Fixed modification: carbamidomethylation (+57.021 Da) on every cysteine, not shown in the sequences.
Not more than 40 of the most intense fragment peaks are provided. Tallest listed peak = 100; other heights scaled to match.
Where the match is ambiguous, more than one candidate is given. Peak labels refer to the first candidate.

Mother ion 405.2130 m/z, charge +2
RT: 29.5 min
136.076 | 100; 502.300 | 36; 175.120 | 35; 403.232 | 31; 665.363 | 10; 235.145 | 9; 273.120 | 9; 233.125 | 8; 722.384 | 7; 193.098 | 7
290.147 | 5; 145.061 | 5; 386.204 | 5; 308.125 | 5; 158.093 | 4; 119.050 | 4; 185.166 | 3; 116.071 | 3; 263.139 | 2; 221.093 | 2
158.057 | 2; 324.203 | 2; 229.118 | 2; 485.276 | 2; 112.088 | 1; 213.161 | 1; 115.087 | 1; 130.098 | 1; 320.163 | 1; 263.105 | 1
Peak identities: 175.120 -> y1 +R | 290.147 -> y2 +D | 403.232 -> y3 +L | 502.300 -> y4 +V | 665.363 -> y5 +Y | 722.384 -> y6 +G | 145.061 -> b2 +SG | 308.125 -> b3 +Y | 158.093 -> y1-NH3 | 273.120 -> y2-NH3 | 386.204 -> y3-NH3 | 485.276 -> y4-NH3 | 185.166 -> int VL-CO | 193.098 -> int GY-CO | 213.161 -> int VL | 221.093 -> int GY | 229.118 -> int LD | 235.145 -> int YV-CO | 263.139 -> int YV | 320.163 -> int GYV | 112.088 -> imm R-NH3 | 136.076 -> imm Y
First choice: SGYVLDR (confidence 0.99)
PTMs: none; Calculated monoisotopic mass: 808.4079 Da; Error: +4.4 ppm; Bonds covered: 6 of 6; From protein: Multiple sugar transport system substrate-binding protein (HMPREF9195_01391, A0AA87NRL8); Protein positions: 104-110

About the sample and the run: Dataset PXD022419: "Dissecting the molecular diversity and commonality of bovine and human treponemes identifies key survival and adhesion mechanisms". The sample: organism: Treponema sp. T19; material: cell pellet. The protease used was trypsin. Spectrometer: Q Exactive.